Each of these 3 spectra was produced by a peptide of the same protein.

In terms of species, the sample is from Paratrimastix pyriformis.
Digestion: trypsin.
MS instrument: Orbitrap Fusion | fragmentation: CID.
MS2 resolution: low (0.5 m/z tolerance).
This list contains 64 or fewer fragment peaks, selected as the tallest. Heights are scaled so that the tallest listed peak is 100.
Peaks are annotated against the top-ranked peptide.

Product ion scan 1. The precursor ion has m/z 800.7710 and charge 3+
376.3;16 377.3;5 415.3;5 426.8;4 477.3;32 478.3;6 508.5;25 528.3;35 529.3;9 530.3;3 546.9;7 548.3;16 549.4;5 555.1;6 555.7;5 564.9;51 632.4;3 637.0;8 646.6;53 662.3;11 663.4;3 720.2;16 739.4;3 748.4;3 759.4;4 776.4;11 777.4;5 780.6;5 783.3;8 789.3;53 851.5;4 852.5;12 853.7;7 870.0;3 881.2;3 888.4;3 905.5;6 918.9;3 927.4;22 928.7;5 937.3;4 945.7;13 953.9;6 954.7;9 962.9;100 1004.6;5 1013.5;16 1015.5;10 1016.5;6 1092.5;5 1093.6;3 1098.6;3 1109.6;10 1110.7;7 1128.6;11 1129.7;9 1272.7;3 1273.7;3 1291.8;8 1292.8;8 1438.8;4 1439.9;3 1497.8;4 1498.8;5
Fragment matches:
  376.3 y1 +K[TMT6plex]
  477.3 y2 +T
  548.3 y3 +A
  662.3 y4 +N
  776.4 y5 +N
  905.5 y6 +E
  1109.6 y8 +FG
  1272.7 y9 +Y
  637.0 y9^2
  415.3 b2 +[TMT6plex]-NA
  528.3 b3 +I
  739.4 b6 +PGG
  852.5 b7 +I
  1015.5 b8 +Y
  508.5 b8^2
  1128.6 b9 +L
  564.9 b9^2
  1291.8 b10 +Y
  646.6 b10^2
  1438.8 b11 +F
  720.2 b11^2
  748.4 b12^2 +G
  870.0 b14^2 +EN
  927.4 b15^2 +N
  962.9 b16^2 +A
  1013.5 b17^2 +T
  759.4 y5-NH3
  1092.5 y8-NH3
  377.3 y1 iso1
  478.3 y2 iso1
  529.3 b3 iso1
  549.4 y3 iso1
  663.4 y4 iso1
  777.4 y5 iso1
  853.7 b7 iso1
  1016.5 b8 iso1
  1093.6 y8-NH3 iso1
  1129.7 b9 iso1
  1292.8 b10 iso1
  1439.9 b11 iso1
Peptide call: [TMT6plex]-NAIPGGIYLYFGENNATK[TMT6plex]
Match probability: 99%

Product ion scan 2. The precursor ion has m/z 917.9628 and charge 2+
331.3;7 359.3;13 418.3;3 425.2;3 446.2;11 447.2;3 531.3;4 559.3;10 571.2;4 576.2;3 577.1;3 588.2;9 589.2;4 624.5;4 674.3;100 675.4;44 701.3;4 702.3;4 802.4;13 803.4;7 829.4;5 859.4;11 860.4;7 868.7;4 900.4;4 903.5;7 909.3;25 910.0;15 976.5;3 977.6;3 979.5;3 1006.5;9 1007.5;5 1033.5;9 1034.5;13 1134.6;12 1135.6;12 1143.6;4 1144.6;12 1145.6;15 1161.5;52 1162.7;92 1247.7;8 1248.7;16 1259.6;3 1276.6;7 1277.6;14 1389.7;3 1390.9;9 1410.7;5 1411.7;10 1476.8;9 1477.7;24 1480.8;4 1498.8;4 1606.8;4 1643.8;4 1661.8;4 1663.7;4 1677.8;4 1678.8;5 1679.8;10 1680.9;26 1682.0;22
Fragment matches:
  425.2 y3 +SYR
  588.2 y4 +Y
  701.3 y5 +I
  829.4 y6 +Q
  976.5 y7 +F
  1033.5 y8 +G
  1161.5 y9 +Q
  1276.6 y10 +D
  1389.7 y11 +L
  1476.8 y12 +S
  359.3 b1 +[TMT6plex]-E
  446.2 b2 +S
  559.3 b3 +L
  674.3 b4 +D
  802.4 b5 +Q
  859.4 b6 +G
  1006.5 b7 +F
  1134.6 b8 +Q
  1247.7 b9 +I
  1410.7 b10 +Y
  571.2 y4-NH3
  1143.6 y9-H2O
  1144.6 y9-NH3
  1259.6 y10-NH3
  1480.8 b11-NH3
  1643.8 b12-NH3
  331.3 a1
  418.3 a2
  531.3 a3
  447.2 b2 iso1
  589.2 y4 iso1
  675.4 b4 iso1
  803.4 b5 iso1
  860.4 b6 iso1
  1007.5 b7 iso1
Peptide call: [TMT6plex]-ESLDQGFQIYSYR
Match probability: 99%

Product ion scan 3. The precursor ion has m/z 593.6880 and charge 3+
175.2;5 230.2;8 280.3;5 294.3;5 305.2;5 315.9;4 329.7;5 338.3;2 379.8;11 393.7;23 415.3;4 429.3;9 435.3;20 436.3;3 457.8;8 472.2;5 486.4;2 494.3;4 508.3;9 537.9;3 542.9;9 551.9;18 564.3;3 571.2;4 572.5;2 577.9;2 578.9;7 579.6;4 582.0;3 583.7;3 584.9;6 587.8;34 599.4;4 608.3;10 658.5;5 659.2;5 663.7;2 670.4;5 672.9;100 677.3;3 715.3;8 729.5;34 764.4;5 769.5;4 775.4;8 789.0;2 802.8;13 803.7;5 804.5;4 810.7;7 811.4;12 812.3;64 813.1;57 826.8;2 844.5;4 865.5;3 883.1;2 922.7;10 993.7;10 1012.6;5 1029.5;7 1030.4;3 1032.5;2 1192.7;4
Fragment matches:
  175.2 y1 +R
  435.3 y3 +IF
  764.4 y6 +SLE
  865.5 y7 +T
  922.7 y8 +G
  993.7 y9 +A
  1192.7 y11 +AQ
  658.5 b2 +[TMT6plex]-K[TMT6plex]A
  393.7 b3^2 +Q
  429.3 b4^2 +A
  508.3 b6^2 +GT
  551.9 b7^2 +S
  608.3 b8^2 +L
  672.9 b9^2 +E
  729.5 b10^2 +I
  802.8 b11^2 +F
  542.9 b7-H2O^2
  436.3 y3 iso1
Peptide call: [TMT6plex]-K[TMT6plex]AQAGTSLEIFR
Match probability: 99%

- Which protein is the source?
  Eukaryotic translation initiation factor 3 subunit B (PAPYR_5684, A0ABQ8UJ95).

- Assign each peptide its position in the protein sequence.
  NAIPGGIYLYFGENNATK (63-80), KAQAGTSLEIFR (429-440), ESLDQGFQIYSYR (564-576).

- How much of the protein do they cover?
  Of the 745 residues in the protein, the peptides cover 43, or 6%.